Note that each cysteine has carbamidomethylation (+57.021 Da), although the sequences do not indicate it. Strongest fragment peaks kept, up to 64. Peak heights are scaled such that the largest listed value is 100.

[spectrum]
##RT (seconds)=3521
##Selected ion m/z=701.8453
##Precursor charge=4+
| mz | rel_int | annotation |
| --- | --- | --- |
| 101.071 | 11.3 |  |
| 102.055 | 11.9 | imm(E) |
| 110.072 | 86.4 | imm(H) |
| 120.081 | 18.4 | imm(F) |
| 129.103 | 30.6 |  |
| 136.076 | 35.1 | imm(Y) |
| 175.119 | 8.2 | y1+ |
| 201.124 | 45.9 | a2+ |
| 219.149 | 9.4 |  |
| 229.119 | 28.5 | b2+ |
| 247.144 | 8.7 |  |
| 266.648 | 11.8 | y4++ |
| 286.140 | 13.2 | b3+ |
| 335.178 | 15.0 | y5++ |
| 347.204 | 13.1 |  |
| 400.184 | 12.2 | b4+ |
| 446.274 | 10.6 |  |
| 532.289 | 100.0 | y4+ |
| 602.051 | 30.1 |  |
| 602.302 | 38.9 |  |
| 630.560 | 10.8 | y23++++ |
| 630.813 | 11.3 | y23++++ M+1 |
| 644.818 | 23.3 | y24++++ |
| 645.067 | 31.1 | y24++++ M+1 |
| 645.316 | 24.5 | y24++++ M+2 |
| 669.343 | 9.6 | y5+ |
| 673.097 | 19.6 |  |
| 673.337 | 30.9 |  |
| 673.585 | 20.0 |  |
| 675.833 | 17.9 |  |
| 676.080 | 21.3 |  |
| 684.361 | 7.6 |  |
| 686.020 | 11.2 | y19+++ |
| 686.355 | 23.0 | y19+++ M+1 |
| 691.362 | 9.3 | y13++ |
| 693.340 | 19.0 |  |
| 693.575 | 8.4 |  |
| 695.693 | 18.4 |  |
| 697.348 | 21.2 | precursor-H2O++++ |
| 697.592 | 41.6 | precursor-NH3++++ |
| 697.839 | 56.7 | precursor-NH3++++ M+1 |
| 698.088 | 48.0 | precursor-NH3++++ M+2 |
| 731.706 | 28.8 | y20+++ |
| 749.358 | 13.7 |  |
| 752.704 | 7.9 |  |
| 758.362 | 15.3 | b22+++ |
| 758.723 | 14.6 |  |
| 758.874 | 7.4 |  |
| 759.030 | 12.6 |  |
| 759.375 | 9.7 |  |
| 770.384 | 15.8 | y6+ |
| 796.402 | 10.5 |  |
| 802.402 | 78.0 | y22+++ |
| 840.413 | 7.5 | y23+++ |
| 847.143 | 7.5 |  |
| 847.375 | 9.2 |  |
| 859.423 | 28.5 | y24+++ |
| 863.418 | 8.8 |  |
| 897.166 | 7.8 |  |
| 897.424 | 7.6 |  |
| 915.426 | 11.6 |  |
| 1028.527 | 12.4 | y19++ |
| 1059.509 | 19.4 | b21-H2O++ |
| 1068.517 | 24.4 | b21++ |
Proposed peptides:
1. DLGNPDHGENFARPILGGSSTHPYPR	good, 90%
Mods: none
Calculated mass: 2803.3426 Da
Precursor mass error: +3.4 ppm
Intensity explained: 68%
Termini: one end was not made by the enzyme
Stretches of unproven order: D1-L2, P5-D6, G8-R13, P14-S20, P23-P25

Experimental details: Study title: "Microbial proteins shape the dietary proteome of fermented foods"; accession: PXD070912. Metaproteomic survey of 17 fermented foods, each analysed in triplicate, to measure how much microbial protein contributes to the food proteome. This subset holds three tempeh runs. The digesting enzyme was trypsin. Acquired on Orbitrap Exploris 480 with HCD.